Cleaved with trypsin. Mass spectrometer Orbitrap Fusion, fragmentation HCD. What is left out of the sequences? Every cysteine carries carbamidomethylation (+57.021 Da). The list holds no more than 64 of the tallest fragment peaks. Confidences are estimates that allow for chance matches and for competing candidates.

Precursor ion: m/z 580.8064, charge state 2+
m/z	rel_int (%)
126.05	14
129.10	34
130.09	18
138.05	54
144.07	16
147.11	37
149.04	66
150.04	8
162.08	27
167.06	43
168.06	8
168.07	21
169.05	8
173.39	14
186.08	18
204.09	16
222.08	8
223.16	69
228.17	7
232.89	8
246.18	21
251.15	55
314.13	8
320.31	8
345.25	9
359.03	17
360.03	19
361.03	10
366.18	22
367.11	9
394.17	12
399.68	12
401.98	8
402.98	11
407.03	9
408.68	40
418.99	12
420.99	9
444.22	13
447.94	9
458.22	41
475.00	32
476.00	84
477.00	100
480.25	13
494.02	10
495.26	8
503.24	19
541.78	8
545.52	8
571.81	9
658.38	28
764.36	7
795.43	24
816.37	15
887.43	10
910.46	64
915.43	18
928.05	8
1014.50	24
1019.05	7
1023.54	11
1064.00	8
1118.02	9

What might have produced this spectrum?
HIDHPSEVVK (prob. 0.99)

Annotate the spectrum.
- a2, 223.16
- y8, 910.46
- b2, 251.15
- b8^2, 458.22
- b7^2, 408.68
- y1, 147.11
- y1-H2O, 129.10
- y6, 658.38
- b9, 1014.50
- y7, 795.43
- b3, 366.18
- y2, 246.18
- b4, 503.24
- b8, 915.43
- y1-NH3, 130.09
- b7, 816.37
- b7-H2O^2, 399.68
- y9, 1023.54
- y3, 345.25
- int PSE, 314.13
- y2-H2O, 228.17

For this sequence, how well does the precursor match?
Against the calculated m/z of 580.8066, the error is -0.3 ppm.

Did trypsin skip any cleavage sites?
None present.